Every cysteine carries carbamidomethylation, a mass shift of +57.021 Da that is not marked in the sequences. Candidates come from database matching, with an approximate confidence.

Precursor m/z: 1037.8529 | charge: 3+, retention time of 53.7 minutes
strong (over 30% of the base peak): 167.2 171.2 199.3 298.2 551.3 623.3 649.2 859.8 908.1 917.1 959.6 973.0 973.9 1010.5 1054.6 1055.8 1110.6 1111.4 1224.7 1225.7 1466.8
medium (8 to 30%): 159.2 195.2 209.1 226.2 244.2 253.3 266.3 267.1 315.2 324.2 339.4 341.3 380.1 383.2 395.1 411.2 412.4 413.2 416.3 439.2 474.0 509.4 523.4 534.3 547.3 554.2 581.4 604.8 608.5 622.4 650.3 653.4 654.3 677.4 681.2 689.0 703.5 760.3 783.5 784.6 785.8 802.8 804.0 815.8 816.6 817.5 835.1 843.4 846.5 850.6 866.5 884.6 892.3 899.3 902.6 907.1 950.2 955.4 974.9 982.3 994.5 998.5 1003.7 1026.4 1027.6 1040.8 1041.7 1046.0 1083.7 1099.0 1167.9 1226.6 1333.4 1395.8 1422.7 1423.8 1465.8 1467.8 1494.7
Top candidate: VVVLESRPTENPTAHSNLYILAGHENSY isolated at M+1, probability 70% / VVVLESRPTEN(+0.98)PTAHSNLYILAGHENSY, probability 10% / VVVLESRPTENPTAHSN(+0.98)LYILAGHENSY, probability 10% / none of these, probability 10%
Organism: Homo sapiens
Neutral mass: 3110.537 Da (M+1 peak)
Matched peaks, taking the likeliest candidate: 171.2 is a2; 199.3 is b2; 298.2 is b3; 383.2 is y3; 411.2 is b4; 649.2 is y5; 760.3 is y7-17; 783.5 is b7; 850.6 is b16-18^2+; 859.8 is b16^2+; 973.0 is b18^2+; 1054.6 is b19^2+; 1110.6 is b10; 1111.4 is b20^2+; 1167.9 is b21^2+; 1224.7 is b11; 1225.7 is b11 M+1; 1422.7 is b13

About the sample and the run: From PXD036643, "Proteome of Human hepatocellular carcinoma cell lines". Origin (species): Homo sapiens. The sample: run type: fraction series; strain: HCCLM3; material: cultured cells; health: hepatocellular carcinoma; medium: DMEM with 10% fetal bovine serum; extract: whole-cell lysate tryptic peptides, high-pH reversed-phase fractionated; fraction: 5. Digested with trypsin. Tandem mass spectra were obtained on Q Exactive HF by means of HCD fragmentation. MS2 resolution: low (0.5 m/z tolerance).